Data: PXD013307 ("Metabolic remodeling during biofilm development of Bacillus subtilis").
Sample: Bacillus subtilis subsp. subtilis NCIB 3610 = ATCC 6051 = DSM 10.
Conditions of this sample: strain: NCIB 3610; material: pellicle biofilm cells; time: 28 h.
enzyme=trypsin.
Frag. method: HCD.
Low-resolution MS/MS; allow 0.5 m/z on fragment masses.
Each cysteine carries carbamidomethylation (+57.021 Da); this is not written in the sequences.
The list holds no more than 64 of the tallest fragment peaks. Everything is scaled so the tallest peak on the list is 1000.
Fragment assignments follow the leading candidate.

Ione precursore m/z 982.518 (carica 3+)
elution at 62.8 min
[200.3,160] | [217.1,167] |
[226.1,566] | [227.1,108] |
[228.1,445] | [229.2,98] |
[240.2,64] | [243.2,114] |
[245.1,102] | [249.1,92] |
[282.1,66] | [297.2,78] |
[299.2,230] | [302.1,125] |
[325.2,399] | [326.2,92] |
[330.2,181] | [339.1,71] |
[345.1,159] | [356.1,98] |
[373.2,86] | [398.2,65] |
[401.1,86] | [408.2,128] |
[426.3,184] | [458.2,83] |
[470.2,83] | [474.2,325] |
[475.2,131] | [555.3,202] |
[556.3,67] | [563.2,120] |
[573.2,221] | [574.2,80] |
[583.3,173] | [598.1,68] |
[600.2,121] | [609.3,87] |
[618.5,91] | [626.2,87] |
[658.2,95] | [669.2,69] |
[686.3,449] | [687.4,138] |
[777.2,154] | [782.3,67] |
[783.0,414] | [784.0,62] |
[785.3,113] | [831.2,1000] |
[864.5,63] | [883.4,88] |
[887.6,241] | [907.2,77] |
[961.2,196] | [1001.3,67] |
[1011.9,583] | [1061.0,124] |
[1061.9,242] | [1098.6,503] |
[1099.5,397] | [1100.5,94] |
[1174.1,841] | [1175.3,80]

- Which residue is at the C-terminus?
  R, arginine.

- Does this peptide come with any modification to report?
  The answer is no.

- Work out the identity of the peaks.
  228.1 [b(2)], 282.1 [b(3)-NH3], 299.2 [b(3)], 339.1 [b(4)-NH3], 356.1 [b(4)], 474.2 [y(3)], 475.2 [y(3) M+1], 583.3 [b(6)-NH3], 600.2 [b(6)], 618.5 [y(10)^2], 686.3 [y(5)], 687.4 [y(5) M+1], 782.3 [y(14)^2], 785.3 [y(6)], 831.2 [y(15)^2], 864.5 [y(23)^3], 883.4 [y(24)^3], 887.6 [y(16)^2], 961.2 [y(17)^2], 1001.3 [y(8)], 1011.9 [y(18)^2], 1061.0 [y(19)^2], 1098.6 [y(9)], 1099.5 [y(9) M+1], 1174.1 [y(21)^2]

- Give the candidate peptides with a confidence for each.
    NLAGPFPQVTFIPTGGIHPSEVPDWLR, probability 0.99

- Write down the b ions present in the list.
  b2, b3, b4 and b6.

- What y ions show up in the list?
  y3, y5, y6, y8, y9, y10, y14, y15, y16, y17, y18, y19, y21, y23 and y24.